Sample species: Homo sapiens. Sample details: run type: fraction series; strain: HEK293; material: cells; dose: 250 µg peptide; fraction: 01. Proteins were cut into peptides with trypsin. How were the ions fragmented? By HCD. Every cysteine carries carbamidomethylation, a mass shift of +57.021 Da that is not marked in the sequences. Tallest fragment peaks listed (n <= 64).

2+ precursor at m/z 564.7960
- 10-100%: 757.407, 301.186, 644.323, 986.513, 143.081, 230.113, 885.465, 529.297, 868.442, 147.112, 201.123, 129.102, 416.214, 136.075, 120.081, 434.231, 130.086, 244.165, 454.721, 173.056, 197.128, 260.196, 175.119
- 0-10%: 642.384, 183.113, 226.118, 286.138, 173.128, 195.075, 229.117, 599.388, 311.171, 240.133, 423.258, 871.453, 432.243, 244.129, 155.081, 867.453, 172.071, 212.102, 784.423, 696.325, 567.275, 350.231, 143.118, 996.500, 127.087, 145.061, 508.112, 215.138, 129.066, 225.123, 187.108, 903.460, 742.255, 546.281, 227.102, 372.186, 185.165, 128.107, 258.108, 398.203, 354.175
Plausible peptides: {"(carb)-VTQLDLDGPK": "99%"}
PTMs: carbamylation on the N-terminus | Formula: C48H81N13O18 | Share of listed intensity explained: 72% | Bond coverage: 9 of 9 | Source protein: 28 kDa heat- and acid-stable phosphoprotein (PDAP1, Q13442) | Position in protein: 96-105 | Order not shown by the fragments: none
Peak identities: 147.112 (y1 +K); 244.165 (y2 +P); 301.186 (y3 +G); 416.214 (y4 +D); 529.297 (y5 +L); 644.323 (y6 +D); 757.407 (y7 +L); 885.465 (y8 +Q); 986.513 (y9 +T); 143.081 (b1 +(carb)-V); 244.129 (b2 +T); 372.186 (b3 +Q); 129.102 (y1-H2O); 130.086 (y1-NH3); 398.203 (y4-H2O); 867.453 (y8-H2O); 868.442 (y8-NH3); 434.231 (y8-H2O++); 226.118 (b2-H2O); 354.175 (b3-H2O); 127.087 (int GP-CO); 145.061 (int DG-CO); 155.081 (int GP); 173.056 (int DG); 201.123 (int LD-CO); 212.102 (int TQ-H2O); 229.117 (int LD); 230.113 (int TQ); 286.138 (int LDG)